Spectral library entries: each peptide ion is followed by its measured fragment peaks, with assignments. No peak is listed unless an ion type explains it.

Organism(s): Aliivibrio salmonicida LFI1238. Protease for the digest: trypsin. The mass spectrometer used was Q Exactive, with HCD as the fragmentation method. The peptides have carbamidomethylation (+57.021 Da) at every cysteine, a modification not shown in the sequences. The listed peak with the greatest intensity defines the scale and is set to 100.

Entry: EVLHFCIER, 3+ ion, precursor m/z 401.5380
84.045	4	E-H2O immonium
86.097	19	L/I immonium
102.055	4	a_1
110.071	20	H immonium
120.081	100	F immonium
133.043	1	C(cam) immonium
175.119	6	y_1
201.123	2	a_2
223.155	2	int. LH-CO
251.150	5	int. LH
257.139	1	int. HF-CO
285.134	2	int. HF
304.161	4	y_2
417.245	3	y_3
431.205	7	y_6 2+
461.250	2	b_4-H2O
487.747	2	y_7 2+
577.275	3	y_4
724.343	5	y_5
Confidence in the match: 99%

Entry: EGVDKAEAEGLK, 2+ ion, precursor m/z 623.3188
86.097	37	L/I immonium
102.055	9	a_1
129.102	100	y_1-H2O
130.086	34	y_1-NH3
143.118	5	int. GL-CO
147.113	60	y_1
157.097	2	int. GV
169.061	12	b_2-H2O
171.113	2	int. GL
187.071	29	b_2
201.087	7	int. AE
244.129	16	int. DK
258.108	4	int. AEG
258.144	8	a_3
260.197	7	y_2
268.129	11	b_3-H2O
272.124	2	int. GVD
286.139	2	b_3
317.218	27	y_3
383.155	6	b_4-H2O
400.221	1	int. GVDK
401.165	5	b_4
423.239	7	y_8 2+
446.260	2	y_4
471.746	2	y_9-H2O 2+
480.754	15	y_9 2+
517.297	13	y_5
529.260	2	b_5
530.288	2	y_10 2+
558.798	19	y_11 2+
582.287	6	b_6-H2O
600.298	2	b_6
614.314	48	prec-H2O 2+
646.340	12	y_6
699.367	2	y_7-H2O
717.375	37	y_7
782.366	2	b_8-H2O
800.381	2	b_8
845.473	12	y_8
960.498	15	y_9
968.433	2	b_10-H2O
986.437	2	b_10
Confidence in the match: 99%

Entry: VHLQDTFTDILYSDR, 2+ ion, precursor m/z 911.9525
136.076	4	Y immonium
158.092	2	y_1-NH3
175.119	19	y_1
199.180	1	int. IL-CO
209.140	16	a_2
223.155	9	int. HL-CO
227.175	1	int. IL
237.134	100	b_2
242.150	3	int. LQ
244.093	1	int. QD
251.150	13	int. HL
273.119	1	y_2-NH3
290.146	1	y_2
332.208	5	b_3-H2O
350.218	39	b_3
357.176	2	int. LQD
360.152	2	y_3-NH3
377.178	6	y_3
379.209	3	int. HLQ
478.277	4	b_4
494.236	3	int. HLQD
523.215	2	y_4-NH3
540.241	6	y_4
593.303	4	b_5
653.325	6	y_5
676.341	1	b_6-H2O
694.351	1	b_6
766.409	18	y_6
841.416	1	b_7
853.412	2	y_14-H2O 2+
853.910	2	y_14-NH3 2+
862.417	8	y_14 2+
881.435	4	y_7
982.483	8	y_8
1057.493	2	b_9
1129.552	7	y_9
1170.579	2	b_10
1212.592	1	y_10-H2O
1230.600	14	y_10
1283.666	1	b_11
1327.614	1	y_11-H2O
1328.610	1	y_11-NH3
1345.627	15	y_11
1455.676	4	y_12-H2O
1456.665	10	y_12-NH3
1473.686	17	y_12
1568.760	2	y_13-H2O
1569.759	2	y_13-H2O 13C
1586.770	27	y_13
Confidence in the match: 99%

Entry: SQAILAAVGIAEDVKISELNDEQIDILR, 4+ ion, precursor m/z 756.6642
215.103	10	int. DV
215.139	14	int. EL-CO
216.098	100	b_2
217.082	13	int. SE
227.175	13	int. IL
228.134	21	int. LN
228.170	7	int. VK
229.118	16	int. ID
230.077	12	int. ND
242.150	19	int. QI
243.134	8	int. EL
245.077	18	int. ED
256.165	21	int. LAA
270.108	10	b_3-NH3
270.181	8	int. VGI
271.176	12	y_2-NH3
287.135	96	b_3
288.203	34	y_2
298.212	19	int. AIL
299.171	10	int. AAVG
313.187	12	int. QAI
316.114	27	int. AED
341.219	8	int. AVGI
343.161	9	int. LND
355.234	9	int. LAAV
359.120	7	int. NDE
369.250	14	int. AILA
370.227	9	y_6-H2O 2+
372.224	15	a_4
382.208	8	b_4-H2O
384.260	10	y_3-NH3
400.219	32	b_4
401.287	61	y_3
415.181	15	int. AEDV
426.271	12	int. QAIL
472.207	7	int. ELND
486.220	9	int. DEQI
495.292	10	b_5-H2O
513.303	9	b_5
516.314	97	y_4
566.331	13	b_6-H2O
584.341	20	b_6
629.398	79	y_5
637.368	10	b_7-H2O
638.349	7	b_7-NH3
655.377	28	b_7
739.446	8	y_6-H2O
740.431	18	y_6-NH3
754.451	9	b_8
793.459	8	b_9-H2O
811.467	24	b_9
843.459	8	y_14 2+
868.490	16	y_7-H2O
886.501	35	y_7
1001.526	37	y_8
1050.542	14	y_18 2+
1098.541	9	y_9-NH3
1115.570	30	y_9
1135.600	13	y_20 2+
1228.655	16	y_10
1357.703	9	y_11
1427.710	8	y_12-NH3
1444.730	39	y_12
1557.810	18	y_13
Confidence in the match: 99%